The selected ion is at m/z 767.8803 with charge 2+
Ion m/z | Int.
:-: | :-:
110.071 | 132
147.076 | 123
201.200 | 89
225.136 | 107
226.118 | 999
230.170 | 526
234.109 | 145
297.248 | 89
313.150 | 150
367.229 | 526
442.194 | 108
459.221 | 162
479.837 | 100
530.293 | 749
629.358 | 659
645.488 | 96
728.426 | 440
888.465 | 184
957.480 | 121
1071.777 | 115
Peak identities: y1 +Q (147.076); y2 +S (234.109); y4 +PQ (459.221); b1 +[+229.1629]-H (367.229); b2 +Y (530.293); b3 +V (629.358); b4 +V (728.426); b5 +C[+57.0215] (888.465); y4-NH3 (442.194); b6-H2O (957.480); int. PQ (226.118); int. PQS (313.150); immonium H (110.071); whole tag (230.170)
Hits:
* [+229.1629]-HYVVC[+57.0215]STPQSQ (99%)
Modifications: a TMT 6/10/11-plex tag on the N-terminus and carbamidomethylation on C5
Chemical formula: C63[13C]4H104N17[15N]O21S
Calculated mass: 1533.7449 Da
Precursor error: +0.8 ppm
Bond coverage: 8 of 10
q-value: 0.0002
Protein match: Tyrosine-protein kinase BTK (BTK, Q06187)
Protein positions: 333-343
Species: Homo sapiens
Order taken from the database: S6-T7, P8-Q9

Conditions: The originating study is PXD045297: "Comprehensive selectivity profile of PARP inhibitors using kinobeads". The analysed material came from Homo sapiens. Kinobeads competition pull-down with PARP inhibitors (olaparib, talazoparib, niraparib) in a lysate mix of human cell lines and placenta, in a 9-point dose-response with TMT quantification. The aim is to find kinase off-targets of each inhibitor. Lysate mix (HEK293, K-562, placenta, HepG2) incubated with kinobeads and inhibitor dose series (30 uM start, 5-fold dilution); TMT labelled, no offline fractionation, Orbitrap LC-MS/MS. Sample details: material: lysate mix of HEK293, K-562, HepG2 cells and placenta; method: kinobeads pull-down, TMT labelled. Protease: trypsin.